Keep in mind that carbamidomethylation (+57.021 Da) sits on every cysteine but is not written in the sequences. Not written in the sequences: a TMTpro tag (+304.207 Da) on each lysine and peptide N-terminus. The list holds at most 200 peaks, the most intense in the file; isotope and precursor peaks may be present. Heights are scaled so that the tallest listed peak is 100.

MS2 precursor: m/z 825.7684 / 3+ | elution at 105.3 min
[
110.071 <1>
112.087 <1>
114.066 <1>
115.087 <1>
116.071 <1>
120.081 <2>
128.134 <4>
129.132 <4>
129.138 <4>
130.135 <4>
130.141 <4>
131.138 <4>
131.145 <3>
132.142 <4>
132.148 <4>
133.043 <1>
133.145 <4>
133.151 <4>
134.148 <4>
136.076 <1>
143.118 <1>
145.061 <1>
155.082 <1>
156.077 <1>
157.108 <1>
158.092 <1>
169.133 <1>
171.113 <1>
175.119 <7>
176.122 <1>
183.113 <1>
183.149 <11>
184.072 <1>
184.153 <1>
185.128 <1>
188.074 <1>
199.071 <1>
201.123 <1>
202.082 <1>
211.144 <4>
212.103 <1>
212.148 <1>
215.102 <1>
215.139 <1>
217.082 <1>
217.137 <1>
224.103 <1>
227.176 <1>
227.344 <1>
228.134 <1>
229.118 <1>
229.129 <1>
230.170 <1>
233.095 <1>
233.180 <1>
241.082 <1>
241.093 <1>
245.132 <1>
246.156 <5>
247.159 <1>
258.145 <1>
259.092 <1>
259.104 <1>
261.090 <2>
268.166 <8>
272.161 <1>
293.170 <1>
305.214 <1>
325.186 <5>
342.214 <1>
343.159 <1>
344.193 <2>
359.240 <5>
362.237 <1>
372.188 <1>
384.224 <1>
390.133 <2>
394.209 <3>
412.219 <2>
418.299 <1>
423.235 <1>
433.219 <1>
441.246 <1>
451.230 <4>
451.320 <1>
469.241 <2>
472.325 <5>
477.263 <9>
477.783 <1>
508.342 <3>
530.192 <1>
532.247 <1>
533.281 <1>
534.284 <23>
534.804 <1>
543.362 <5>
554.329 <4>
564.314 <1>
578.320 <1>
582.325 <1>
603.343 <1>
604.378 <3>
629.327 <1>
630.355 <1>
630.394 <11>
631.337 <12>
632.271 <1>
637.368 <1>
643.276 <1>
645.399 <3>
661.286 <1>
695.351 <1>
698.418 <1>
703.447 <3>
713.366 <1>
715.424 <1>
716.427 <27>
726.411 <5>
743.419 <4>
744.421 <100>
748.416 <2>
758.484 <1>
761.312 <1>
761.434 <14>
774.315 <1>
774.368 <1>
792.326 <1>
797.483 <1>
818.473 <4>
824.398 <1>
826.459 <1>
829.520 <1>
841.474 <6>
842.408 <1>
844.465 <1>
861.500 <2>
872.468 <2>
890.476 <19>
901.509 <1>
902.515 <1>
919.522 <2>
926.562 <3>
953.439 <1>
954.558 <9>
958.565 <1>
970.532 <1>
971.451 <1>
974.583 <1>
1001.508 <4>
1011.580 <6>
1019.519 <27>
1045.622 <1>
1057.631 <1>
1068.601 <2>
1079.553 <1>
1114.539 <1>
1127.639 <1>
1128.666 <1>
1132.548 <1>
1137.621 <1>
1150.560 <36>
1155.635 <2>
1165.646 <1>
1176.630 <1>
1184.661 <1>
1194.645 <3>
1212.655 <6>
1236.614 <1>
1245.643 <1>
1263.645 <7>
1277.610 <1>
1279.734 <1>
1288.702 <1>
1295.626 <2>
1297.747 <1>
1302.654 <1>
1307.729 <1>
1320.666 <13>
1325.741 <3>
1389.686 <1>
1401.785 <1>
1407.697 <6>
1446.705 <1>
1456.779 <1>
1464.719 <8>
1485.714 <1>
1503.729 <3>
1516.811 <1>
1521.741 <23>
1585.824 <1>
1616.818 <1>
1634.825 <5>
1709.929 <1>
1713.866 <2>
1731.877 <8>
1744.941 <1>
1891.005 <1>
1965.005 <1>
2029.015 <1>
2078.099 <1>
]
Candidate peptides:
1. GN(+0.98)GPLPLGGSGLMEEMSALLAR (prob. 0.99)
Modified residues: deamidation on N2 | Chemical formula: C100[13C]7H180N26[15N]2O34S2 | Monoisotopic mass: 2474.2834 Da | Precursor error: -0.0 ppm | Intensity explained: 85% | Bond coverage: 21 of 21 | Organism: Rattus norvegicus | Measured neutral mass: 2474.283 Da
Fragment matches: 112.087: immonium R-17 | 128.134: tag reporter | 129.132: tag reporter | 129.138: tag reporter | 130.135: tag reporter | 130.141: tag reporter | 131.138: tag reporter | 131.145: tag reporter | 132.142: tag reporter | 132.148: tag reporter | 133.145: tag reporter | 133.151: tag reporter | 134.148: tag reporter | 143.118: int. LG-28 | 145.061: int. GS | 155.082: int. GP | 157.108: y1-18 | 158.092: y1-17 | 171.113: int. LG | 175.119: y1 | 176.122: y1 iso1 | 183.149: int. PL-28 | 184.072: int. GGS-18 | 184.153: int. PL-28 iso1 | 185.128: int. AL | 202.082: int. GGS | 211.144: int. PL | 212.148: int. PL iso1 | 217.137: int. LM-28 | 227.176: int. LL | 228.134: int. LGG | 229.129: y2-17 | 233.095: int. ME-28 | 241.082: int. EE-18 | 245.132: int. LM | 246.156: y2 | 247.159: y2 iso1 | 258.145: int. SGL | 259.092: int. EE | 259.104: int. GGSG | 261.090: int. ME | 268.166: int. GPL | 272.161: int. SAL | 305.214: whole tag | 325.186: int. PLGG | 342.214: y3-17 | 359.240: y3 | 362.237: b1 | 390.133: int. MEE | 412.219: int. PLGGS | 469.241: int. PLGGSG | 472.325: y4 | 477.263: b2 | 534.284: b3 | 543.362: y5 | 603.343: a4 | 630.394: y6 | 631.337: b4 | 695.351: y13-18(2+) | 716.427: a5 | 726.411: b5-18 | 743.419: y7-18 | 744.421: b5 | 761.434: y7 | 841.474: b6 | 872.468: y8-18 | 890.476: y8 | 926.562: a7 | 954.558: b7 | 1001.508: y9-18 | 1011.580: b8 | 1019.519: y9 | 1068.601: b9 | 1127.639: a10 | 1132.548: y10-18 | 1137.621: b10-18 | 1150.560: y10 | 1155.635: b10 | 1184.661: a11 | 1194.645: b11-18 | 1212.655: b11 | 1245.643: y11-18 | 1263.645: y11 | 1297.747: a12 | 1302.654: y12-18 | 1307.729: b12-18 | 1320.666: y12 | 1325.741: b12 | 1389.686: y13-18 | 1407.697: y13 | 1446.705: y14-18 | 1456.779: b13 | 1464.719: y14 | 1503.729: y15-18 | 1521.741: y15 | 1585.824: b14 | 1616.818: y16-18 | 1634.825: y16 | 1713.866: y17-18 | 1731.877: y17

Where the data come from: Organism: Rattus norvegicus. Recorded for this sample: material: hippocampus; time: aged (70 weeks old at start); tmt mix: ethanol gavage and water gavage rats; fraction: 7. Protease: trypsin. Instrument for these spectra: Q Exactive HF.